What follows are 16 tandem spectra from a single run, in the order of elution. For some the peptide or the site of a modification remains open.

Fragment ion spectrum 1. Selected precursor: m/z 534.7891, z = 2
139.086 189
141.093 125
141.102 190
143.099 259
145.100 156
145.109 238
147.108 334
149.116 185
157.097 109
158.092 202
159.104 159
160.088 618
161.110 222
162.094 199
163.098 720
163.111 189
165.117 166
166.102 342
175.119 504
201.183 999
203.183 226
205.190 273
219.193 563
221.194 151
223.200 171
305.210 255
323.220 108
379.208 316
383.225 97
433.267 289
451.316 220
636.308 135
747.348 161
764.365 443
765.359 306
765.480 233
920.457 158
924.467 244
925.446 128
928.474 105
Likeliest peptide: no confident match

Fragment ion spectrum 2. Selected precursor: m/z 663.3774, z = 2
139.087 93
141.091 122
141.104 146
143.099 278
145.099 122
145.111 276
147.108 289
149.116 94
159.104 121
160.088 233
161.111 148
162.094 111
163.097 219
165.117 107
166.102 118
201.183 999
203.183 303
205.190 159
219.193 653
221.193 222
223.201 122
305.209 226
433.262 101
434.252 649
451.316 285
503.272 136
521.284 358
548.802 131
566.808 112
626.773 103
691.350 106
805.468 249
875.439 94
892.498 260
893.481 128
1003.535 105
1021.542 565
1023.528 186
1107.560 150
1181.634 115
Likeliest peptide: unidentified

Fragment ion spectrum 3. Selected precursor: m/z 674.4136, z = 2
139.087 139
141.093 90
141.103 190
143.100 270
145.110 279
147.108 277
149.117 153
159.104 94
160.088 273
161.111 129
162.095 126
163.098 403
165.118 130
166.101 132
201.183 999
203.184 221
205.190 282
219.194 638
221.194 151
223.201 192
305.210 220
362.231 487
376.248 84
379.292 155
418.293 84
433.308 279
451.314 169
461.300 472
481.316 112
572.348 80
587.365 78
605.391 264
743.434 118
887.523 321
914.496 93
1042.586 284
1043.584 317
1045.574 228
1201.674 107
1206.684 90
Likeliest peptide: (+304.21)-GVPGQPGK(+304.21)
Posterior probability: 0.35
What each peak is: 305.210 is cleaved tag, 362.231 is b1, 433.308 is a2, 451.314 is y1, 461.300 is b2, 605.391 is y3, 743.434 is b5, 887.523 is y6

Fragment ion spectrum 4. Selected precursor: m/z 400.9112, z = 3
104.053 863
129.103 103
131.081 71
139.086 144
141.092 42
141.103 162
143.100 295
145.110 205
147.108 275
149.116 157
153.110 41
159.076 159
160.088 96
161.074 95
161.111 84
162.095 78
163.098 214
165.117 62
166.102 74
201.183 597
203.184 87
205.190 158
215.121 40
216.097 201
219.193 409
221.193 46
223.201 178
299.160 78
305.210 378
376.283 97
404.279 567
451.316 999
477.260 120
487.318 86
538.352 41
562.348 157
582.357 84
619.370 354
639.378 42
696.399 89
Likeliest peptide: no peptide assigned

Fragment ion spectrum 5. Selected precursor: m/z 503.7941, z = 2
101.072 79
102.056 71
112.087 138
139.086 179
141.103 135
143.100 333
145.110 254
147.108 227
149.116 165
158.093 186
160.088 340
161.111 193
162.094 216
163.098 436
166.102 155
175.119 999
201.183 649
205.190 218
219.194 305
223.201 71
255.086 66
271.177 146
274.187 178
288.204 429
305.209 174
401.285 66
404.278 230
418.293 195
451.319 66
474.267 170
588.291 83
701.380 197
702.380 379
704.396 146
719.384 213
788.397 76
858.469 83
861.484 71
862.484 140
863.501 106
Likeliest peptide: (+42.01)-MRIYLLR
Posterior probability: 0.30
What each peak is: 112.087 is imm R-NH3, 158.093 is y1-NH3, 175.119 is y1, 271.177 is y2-NH3, 288.204 is y2, 401.285 is y3, 588.291 is b4-H2O, 701.380 is b5-H2O, 719.384 is b5

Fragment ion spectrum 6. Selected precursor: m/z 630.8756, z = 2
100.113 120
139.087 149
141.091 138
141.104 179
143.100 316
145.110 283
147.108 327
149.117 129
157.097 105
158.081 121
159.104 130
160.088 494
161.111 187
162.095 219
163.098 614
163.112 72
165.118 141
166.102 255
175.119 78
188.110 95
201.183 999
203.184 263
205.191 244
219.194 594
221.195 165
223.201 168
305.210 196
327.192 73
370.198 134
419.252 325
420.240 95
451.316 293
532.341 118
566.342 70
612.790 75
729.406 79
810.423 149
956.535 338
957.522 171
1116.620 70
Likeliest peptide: not identified

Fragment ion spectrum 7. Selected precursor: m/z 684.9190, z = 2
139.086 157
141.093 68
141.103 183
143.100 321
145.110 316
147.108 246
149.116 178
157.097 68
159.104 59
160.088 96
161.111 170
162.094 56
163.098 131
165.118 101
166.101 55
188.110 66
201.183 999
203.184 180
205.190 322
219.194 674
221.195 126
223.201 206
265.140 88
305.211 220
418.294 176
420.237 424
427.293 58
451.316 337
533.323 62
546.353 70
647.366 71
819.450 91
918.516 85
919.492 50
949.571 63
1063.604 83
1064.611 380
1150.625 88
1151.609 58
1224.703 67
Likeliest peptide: (+304.21)-DINTAVK(+304.21)
Posterior probability: 0.30
Close rivals: (+304.21)-LQAAETK(+304.21) (confidence 0.20)
Another sequence also explains some of the peaks.
What each peak is under the best match: 305.211 is cleaved tag, 420.237 is b1, 451.316 is y1, 533.323 is b2, 647.366 is b3, 819.450 is b5, 918.516 is b6

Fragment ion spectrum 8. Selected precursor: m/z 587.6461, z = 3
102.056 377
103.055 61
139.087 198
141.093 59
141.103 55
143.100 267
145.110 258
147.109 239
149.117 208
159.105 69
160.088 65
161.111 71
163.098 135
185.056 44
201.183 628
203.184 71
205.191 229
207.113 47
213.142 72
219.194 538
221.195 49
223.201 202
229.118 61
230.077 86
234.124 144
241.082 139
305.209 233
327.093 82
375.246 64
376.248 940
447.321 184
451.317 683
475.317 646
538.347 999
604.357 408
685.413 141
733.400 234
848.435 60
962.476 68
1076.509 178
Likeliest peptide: none found

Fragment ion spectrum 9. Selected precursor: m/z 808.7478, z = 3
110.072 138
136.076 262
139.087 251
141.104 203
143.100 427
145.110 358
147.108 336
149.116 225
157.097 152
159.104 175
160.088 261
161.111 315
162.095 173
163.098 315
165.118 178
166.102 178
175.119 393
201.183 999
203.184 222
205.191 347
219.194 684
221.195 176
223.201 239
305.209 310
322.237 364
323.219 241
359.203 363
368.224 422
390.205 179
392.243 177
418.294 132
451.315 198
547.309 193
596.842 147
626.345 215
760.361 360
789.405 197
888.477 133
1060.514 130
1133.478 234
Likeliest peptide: unassigned

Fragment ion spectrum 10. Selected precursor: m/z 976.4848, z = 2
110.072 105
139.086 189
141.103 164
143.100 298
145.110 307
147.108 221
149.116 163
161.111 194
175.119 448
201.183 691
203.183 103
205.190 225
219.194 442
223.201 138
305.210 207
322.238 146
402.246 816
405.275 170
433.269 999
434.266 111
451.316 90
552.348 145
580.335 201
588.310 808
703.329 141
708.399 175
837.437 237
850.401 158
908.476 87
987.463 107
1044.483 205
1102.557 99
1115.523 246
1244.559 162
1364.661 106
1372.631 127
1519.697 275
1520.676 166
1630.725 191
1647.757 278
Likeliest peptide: unassigned

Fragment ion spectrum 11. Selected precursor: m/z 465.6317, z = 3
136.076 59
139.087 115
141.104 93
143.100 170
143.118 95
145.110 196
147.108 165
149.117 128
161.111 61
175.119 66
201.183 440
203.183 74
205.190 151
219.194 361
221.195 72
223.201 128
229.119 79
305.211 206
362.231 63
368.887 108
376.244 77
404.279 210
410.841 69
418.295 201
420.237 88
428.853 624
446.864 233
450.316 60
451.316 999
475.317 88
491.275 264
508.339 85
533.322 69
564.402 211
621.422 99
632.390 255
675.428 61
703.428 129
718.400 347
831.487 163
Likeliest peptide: (+304.21)-ADLGGLIK(+304.21)
Posterior probability: 0.45
Close rivals: (+304.21)-DALNILK(+304.21) (confidence 0.20); (+304.21)-VELGQIK(+304.21) (confidence 0.15); (+304.21)-GIENLLK(+304.21) (confidence 0.10); (+304.21)-LENGLIK(+304.21) (confidence 0.05)
Another sequence also explains some of the peaks.
What each peak is under the best match: 305.211 is cleaved tag, 376.244 is b1, 451.316 is y1, 491.275 is b2, 564.402 is y2, 718.400 is b5, 831.487 is b6

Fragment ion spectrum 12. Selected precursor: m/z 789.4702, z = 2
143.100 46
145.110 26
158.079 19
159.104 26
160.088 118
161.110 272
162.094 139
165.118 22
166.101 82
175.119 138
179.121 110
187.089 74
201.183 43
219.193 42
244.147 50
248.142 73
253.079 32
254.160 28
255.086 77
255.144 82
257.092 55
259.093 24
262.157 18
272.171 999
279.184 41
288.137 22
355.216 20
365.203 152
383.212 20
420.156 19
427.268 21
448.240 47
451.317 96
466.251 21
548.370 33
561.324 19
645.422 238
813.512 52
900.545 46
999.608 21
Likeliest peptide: (+304.21)-VLQAPSILYGGR
Posterior probability: 0.35
Close rivals: (+304.21)-PHEPPAPPK(+304.21) (confidence 0.15)
Another sequence also explains some of the peaks.
What each peak is under the best match: 175.119 is y1, 383.212 is y7²⁺, 645.422 is b3, 813.512 is b5, 900.545 is b6

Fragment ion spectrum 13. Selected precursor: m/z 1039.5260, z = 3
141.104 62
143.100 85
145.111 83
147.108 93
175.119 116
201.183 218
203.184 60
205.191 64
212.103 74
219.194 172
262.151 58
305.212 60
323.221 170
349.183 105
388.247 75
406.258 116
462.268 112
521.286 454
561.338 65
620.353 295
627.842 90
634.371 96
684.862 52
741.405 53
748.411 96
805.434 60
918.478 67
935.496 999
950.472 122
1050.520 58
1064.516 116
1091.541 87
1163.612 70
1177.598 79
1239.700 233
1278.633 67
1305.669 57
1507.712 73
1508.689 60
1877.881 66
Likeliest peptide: no peptide assigned

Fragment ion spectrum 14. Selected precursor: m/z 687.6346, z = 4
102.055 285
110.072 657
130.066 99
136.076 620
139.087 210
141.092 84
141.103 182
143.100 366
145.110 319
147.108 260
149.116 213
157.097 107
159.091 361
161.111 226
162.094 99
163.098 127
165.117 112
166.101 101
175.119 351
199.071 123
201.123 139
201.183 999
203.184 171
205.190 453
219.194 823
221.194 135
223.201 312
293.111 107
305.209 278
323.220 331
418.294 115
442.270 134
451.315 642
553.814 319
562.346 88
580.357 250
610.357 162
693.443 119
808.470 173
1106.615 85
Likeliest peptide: (+304.21)-HHITIAEIYESELVDIEK(+304.21)
Posterior probability: 0.90
Matched intensity: 36%; Backbone bonds with an ion: 7 of 17; Protein match: N-ethylmaleimide-sensitive factor attachment protein, beta b (A0A3Q1ES28)
What each peak is: 102.055 is imm E, 110.072 is imm H, 136.076 is imm Y, 305.209 is cleaved tag, 442.270 is b1, 451.315 is y1, 553.814 is b7²⁺, 562.346 is y2-H2O, 580.357 is y2, 610.357 is b8²⁺, 693.443 is y3, 808.470 is y4, 1106.615 is b7

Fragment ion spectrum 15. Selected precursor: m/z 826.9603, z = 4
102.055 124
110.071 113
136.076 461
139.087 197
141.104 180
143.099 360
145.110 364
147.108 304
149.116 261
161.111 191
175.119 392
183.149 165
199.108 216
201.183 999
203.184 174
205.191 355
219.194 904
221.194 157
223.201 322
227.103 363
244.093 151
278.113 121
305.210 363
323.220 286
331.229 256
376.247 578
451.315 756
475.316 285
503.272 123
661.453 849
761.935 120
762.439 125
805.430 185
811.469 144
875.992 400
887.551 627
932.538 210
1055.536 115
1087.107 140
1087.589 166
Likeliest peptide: no peptide assigned

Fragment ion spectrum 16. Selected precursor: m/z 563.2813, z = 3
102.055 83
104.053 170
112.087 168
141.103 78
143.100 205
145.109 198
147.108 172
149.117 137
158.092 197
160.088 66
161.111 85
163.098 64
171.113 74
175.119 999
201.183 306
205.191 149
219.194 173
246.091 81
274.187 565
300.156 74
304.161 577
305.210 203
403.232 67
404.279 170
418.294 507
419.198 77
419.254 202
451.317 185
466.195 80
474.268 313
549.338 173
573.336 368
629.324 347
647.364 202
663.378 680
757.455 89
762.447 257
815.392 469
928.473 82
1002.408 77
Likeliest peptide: unassigned
Some peaks fit a peptide that may have been co-isolated: (+304.21)-IMNVIGEPIDER, charge 3, m/z 563.98; its peaks: 175.119 is y1, 304.161 is y2, 549.338 is b2, 629.324 is y5, 663.378 is b3, 762.447 is b4, 815.392 is y7, 928.473 is y8

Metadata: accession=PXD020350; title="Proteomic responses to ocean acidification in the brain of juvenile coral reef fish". The origin of the sample is Acanthochromis polyacanthus. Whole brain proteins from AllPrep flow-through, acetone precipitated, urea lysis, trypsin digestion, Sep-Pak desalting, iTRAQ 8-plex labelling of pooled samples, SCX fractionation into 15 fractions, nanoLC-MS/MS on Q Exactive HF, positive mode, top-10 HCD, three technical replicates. Digested with trypsin. What were the spectra measured on? Q Exactive HF.